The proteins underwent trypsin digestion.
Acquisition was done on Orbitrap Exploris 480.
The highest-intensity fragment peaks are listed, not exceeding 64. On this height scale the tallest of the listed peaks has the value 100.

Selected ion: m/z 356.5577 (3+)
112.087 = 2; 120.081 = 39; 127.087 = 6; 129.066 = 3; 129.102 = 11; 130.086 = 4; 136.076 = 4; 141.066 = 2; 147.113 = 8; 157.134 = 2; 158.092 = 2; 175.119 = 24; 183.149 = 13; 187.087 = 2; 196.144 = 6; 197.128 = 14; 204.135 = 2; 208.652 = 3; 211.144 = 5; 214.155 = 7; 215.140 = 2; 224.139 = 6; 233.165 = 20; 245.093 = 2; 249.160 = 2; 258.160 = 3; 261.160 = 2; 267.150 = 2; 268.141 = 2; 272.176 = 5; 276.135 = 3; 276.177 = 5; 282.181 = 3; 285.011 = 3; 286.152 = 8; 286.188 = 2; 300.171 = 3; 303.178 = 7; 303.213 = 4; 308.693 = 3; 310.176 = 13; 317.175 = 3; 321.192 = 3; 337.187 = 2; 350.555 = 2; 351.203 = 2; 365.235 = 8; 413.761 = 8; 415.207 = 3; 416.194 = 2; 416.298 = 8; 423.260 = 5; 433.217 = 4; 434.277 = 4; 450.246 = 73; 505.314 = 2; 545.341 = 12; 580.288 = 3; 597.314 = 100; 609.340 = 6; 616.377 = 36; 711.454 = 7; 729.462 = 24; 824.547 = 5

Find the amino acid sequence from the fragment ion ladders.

The precursor ion (m/z 356.5577, charge 3+) has a neutral mass of 1066.651 Da.

With water plus a proton (19.018) as the starting point, the y ladder from the C-terminus reads:
y1 175.119: +156.101 = R
y2 303.213: +128.094 = K
y3 416.298: +113.085 = L/I
y4 545.341: +129.043 = E
y5 616.377: +71.036 = A
y6 729.462: +113.085 = L/I
From the final y ion to the full peptide (MH+): 338.20 = a gap (residues unknown)

These singly charged ions give only part of the sequence: [gap 338.20]LAELKR. Leu and Ile weigh the same, so both are written L.

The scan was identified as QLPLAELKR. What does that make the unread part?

338.20: QLP, 338.195 by calculation
Total: 1066.650 Da calculated, 1066.651 Da from the precursor.

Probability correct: 99%
Fragment assignments: 175.119 = y1 +R | 303.213 = y2 +K | 416.298 = y3 +L | 208.652 = y3++ | 545.341 = y4 +E | 616.377 = y5 +A | 308.693 = y5++ | 729.462 = y6 +L | 365.235 = y6++ | 413.761 = y7++ +P | 276.177 = y7+++ | 158.092 = y1-NH3 | 286.188 = y2-NH3 | 711.454 = y6-H2O | 224.139 = b2-H2O | 321.192 = b3-H2O | 434.277 = b4-H2O | 505.314 = b5-H2O | 214.155 = a2 | 350.555 = prec-H2O+++ | 282.181 = internal PLA | 112.087 = R-NH3 immonium